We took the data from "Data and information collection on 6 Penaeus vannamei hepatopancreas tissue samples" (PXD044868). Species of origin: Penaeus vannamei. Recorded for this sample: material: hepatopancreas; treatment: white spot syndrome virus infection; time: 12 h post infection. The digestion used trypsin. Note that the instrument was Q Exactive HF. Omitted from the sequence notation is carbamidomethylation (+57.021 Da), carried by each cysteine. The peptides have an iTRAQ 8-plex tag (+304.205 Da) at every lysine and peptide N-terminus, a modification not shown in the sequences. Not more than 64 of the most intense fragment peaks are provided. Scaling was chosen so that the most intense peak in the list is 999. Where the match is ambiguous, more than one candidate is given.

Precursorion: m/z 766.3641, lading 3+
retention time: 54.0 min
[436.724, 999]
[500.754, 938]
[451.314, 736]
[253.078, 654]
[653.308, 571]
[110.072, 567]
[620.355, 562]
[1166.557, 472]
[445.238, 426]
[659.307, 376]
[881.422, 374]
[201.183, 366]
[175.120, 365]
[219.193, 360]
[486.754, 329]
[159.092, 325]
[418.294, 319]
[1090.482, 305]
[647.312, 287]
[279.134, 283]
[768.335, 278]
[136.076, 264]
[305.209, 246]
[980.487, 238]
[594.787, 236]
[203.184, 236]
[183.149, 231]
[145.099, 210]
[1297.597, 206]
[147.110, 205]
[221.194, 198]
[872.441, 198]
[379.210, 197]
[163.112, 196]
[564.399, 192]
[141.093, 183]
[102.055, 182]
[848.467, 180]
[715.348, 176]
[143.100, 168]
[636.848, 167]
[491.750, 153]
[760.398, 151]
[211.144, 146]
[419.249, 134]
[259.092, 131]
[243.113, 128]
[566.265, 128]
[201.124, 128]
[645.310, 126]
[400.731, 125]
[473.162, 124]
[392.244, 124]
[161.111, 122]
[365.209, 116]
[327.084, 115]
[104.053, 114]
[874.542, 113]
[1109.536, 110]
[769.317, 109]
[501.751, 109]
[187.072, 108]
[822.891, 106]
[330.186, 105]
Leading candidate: SLDHDQMGEVLDAMFER
Probability: 99%
Elemental formula: C90[13C]7H153N26[15N]O33S2 | Calculated monoisotopic mass: 2296.0771 Da | Intensity explained: 45% | Cleavages seen: 12 of 16 | From protein: cAMP-dependent protein kinase type II regulatory subunit (C7M84_015399, A0A3R7Q288) | Position in protein: 80-96 | Protein's organism: Penaeus vannamei | Observed mass: 2296.070 Da | Residues whose order the peaks leave open: L2-D3, A13-E16
Labelled peaks: imm. E 102.055 | imm. M 104.053 | imm. H 110.072 | y1 175.120 | GE internal 187.072 | b4++ 379.210 | b1 392.244 | b5++ 436.724 | b6-H2O++ 491.750 | b6++ 500.754 | b7++ 566.265 | b8++ 594.787 | b3 620.355 | y5 653.308 | b9++ 659.307 | y6 768.335 | b12++ 822.891 | b5 872.441 | y7 881.422 | y8 980.487 | y9 1109.536 | y10 1166.557 | y11 1297.597